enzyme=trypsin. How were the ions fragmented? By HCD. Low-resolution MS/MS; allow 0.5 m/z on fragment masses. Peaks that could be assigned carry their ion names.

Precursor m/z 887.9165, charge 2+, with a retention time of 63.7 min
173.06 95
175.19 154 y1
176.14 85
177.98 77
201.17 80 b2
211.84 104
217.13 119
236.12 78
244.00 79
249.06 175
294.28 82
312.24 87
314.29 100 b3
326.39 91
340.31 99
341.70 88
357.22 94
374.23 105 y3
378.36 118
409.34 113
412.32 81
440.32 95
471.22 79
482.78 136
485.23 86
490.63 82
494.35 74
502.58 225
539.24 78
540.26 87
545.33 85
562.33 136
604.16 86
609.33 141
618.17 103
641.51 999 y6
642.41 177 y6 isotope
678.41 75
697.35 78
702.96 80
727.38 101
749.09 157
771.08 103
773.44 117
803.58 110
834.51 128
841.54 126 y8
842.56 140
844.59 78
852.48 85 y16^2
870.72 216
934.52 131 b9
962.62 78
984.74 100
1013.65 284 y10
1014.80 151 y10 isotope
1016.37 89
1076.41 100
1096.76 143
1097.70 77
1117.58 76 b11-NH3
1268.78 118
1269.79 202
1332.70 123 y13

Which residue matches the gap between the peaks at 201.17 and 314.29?
The gap equals 113.12 and corresponds to leucine or isoleucine (L/I), which has a residue mass of 113.08.

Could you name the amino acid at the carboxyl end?
That is arginine (R).

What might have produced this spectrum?
AEIEGDM(ox)GDSLPGLQAR
Match probability: 0.99

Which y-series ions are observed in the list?
y1, y3, y6, y8, y10, y13 and y16.

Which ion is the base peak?
m/z 641.51 corresponds to y6, i.e. the last 6 residues (PGLQAR), charge 1+.

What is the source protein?
Protein RecA (recA, P42443), residues 165 to 181.

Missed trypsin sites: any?
No.